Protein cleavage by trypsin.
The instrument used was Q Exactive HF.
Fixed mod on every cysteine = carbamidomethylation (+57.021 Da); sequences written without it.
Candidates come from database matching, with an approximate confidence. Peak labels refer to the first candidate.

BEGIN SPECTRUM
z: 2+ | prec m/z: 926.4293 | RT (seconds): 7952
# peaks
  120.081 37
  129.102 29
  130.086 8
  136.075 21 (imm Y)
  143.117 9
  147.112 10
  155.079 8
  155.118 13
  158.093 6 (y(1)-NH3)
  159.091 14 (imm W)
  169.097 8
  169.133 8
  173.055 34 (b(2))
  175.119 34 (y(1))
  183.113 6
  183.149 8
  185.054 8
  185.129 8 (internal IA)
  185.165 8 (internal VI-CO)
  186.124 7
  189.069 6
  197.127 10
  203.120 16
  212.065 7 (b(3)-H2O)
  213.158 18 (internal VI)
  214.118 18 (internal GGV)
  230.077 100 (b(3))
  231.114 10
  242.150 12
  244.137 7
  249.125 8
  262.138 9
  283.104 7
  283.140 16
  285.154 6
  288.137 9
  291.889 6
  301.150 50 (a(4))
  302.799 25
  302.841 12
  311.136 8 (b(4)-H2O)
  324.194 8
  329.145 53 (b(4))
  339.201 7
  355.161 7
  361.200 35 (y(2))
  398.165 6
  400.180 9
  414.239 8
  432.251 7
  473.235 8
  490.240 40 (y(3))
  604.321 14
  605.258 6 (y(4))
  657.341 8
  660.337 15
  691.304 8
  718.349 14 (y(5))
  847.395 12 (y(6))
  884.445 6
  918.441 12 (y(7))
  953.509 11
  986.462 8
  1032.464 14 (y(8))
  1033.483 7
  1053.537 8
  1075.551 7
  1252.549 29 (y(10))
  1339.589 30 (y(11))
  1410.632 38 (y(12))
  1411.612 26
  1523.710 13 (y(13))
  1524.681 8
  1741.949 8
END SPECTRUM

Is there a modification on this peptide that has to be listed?
None.

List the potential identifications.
{"DGGVIASGYNAELDEWR": "99%"}